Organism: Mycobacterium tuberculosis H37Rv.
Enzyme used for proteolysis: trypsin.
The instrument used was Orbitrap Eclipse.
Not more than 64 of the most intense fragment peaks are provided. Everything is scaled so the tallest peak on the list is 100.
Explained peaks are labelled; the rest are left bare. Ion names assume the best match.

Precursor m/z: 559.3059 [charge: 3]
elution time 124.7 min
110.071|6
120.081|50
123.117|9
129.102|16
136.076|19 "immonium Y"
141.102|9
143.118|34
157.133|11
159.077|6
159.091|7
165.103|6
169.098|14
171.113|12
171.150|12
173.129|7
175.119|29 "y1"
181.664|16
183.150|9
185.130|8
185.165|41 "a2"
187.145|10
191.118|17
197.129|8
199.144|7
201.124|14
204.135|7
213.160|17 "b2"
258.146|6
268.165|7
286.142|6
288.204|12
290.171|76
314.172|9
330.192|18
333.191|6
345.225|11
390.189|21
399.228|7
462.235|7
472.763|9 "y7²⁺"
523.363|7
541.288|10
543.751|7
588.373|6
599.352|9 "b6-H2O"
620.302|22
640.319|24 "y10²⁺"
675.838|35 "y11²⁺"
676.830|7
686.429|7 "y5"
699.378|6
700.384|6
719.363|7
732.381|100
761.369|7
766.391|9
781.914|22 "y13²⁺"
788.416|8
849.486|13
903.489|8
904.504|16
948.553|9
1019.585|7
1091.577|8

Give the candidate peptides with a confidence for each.
- IVLAGYDEELLERR, near certain

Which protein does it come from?
Uncharacterized protein (Rv0613c, I6Y897), residues 116 to 129.

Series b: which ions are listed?
b2.

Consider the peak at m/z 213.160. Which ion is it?
The peak at m/z 213.160 is the ion b2, which here means the first 2 residues (IV), charge 1+.